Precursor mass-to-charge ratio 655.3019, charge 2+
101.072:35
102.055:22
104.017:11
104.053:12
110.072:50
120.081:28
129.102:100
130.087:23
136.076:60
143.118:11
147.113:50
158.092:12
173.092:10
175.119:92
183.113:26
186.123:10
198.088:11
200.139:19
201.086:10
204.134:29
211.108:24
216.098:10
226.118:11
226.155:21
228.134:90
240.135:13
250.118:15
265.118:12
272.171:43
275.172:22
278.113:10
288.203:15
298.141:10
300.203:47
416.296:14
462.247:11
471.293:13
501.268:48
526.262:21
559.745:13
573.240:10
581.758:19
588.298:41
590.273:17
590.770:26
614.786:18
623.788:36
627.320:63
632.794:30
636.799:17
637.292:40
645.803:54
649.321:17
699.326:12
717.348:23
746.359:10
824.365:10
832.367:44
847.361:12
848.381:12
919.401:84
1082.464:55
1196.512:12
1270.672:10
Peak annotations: y1 +K = 147.113 | y2 +G = 204.134 | y3 +A = 275.172 | y5 +PE = 501.268 | y6 +S = 588.298 | y7 +E = 717.348 | y8 +D = 832.367 | y9 +S = 919.401 | y10 +Y = 1082.464 | y11 +N = 1196.512 | b2 +LN = 228.134 | y1-H2O = 129.102 | y1-NH3 = 130.087 | y2-H2O = 186.123 | y7-H2O = 699.326 | b2-NH3 = 211.108 | a2 = 200.139 | internal PEA = 298.141 | Imm-E = 102.055 | Imm-Y = 136.076
Possible sequences:
* LNYSDESPEAGK - 0.99
Formula: C55H84N14O23 | Calculated mass: 1308.5834 Da | Matched intensity: 44% | Cleavages seen: 10 of 11

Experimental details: organism=Homo sapiens. Recorded for this sample: material: anti-Flag immunoprecipitate from whole-cell lysate; extract: Flag affinity pull-down, SDS-PAGE gel bands. Proteins were subjected to digestion with trypsin. Instrument: Q Exactive HF, HCD.